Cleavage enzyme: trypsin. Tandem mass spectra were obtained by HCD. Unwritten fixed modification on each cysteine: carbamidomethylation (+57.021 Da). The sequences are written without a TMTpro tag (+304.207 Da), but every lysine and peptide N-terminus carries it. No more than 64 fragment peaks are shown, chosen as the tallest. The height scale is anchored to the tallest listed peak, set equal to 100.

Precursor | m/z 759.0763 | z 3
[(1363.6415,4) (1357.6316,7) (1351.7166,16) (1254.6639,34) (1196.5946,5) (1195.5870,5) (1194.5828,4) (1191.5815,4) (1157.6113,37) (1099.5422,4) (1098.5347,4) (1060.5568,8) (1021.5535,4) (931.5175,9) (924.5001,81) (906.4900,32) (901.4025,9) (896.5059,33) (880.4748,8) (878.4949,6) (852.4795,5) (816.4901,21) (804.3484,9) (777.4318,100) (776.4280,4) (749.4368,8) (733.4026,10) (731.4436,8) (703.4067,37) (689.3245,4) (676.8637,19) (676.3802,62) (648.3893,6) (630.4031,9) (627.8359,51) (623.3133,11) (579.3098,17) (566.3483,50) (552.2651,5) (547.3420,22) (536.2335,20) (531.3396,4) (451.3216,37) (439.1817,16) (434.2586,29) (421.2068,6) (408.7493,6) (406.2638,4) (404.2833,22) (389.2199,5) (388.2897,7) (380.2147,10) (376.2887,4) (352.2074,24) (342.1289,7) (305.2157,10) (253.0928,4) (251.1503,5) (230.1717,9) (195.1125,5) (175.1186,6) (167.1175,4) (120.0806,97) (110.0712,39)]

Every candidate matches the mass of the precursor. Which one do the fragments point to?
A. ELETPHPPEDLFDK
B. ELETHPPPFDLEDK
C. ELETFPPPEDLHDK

Candidate C.

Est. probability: 0.99
Ions assigned:
ion	m/z
imm H	110.0712
imm F	120.0806
internal PP-CO	167.1175
internal PP	195.1125
internal LH	251.1503
internal HD	253.0928
intact tag	305.2157
internal PED	342.1289
y3^2+	352.2074
a1	406.2638
y4^2+	408.7493
internal PPPE	421.2068
b1	434.2586
internal PPED	439.1817
y1	451.3216
internal PPPED	536.2335
b2	547.3420
internal PPEDL	552.2651
y2	566.3483
y7^2+	579.3098
y8^2+	627.8359
a3	648.3893
b3	676.3802
internal PPEDLH	689.3245
y3	703.4067
a4	749.4368
b4	777.4318
y4	816.4901
a5	896.5059
b5-H2O	906.4900
b5	924.5001
y5	931.5175
b6	1021.5535
y6	1060.5568
y7	1157.6113
y8	1254.6639
y9	1351.7166